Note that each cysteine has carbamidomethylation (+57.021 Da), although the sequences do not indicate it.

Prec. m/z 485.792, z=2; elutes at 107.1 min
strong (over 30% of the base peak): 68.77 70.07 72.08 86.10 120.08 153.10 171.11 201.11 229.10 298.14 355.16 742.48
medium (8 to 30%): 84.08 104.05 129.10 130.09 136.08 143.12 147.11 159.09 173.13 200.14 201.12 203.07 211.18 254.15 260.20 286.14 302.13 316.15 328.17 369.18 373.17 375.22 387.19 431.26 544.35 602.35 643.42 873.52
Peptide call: PMVVINGLK (0.99)
Explained intensity: 56%; Neutral mass: 969.569 Da; Residues whose order the peaks leave open: N6-G7
Peak assignments: imm P (70.07); imm L/I (86.10); a2 (201.11); b2 (229.10); imm V (72.08); int. GL (171.11); y7 (742.48); y1-18 (129.10); int. GL-28 (143.12); y6 (643.42); y1 (147.11); imm K-17 (84.08); y2 (260.20); y5 (544.35); b3 (328.17); y1-17 (130.09); y8 (873.52); y4 (431.26); imm M (104.05)

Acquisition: organism=Mus musculus. Conditions of this sample: material: primary hepatocytes; genotype: liver-specific Cluh knockout. Digestion of the proteins employed trypsin. Tandem mass spectra were obtained on Q Exactive by means of HCD fragmentation.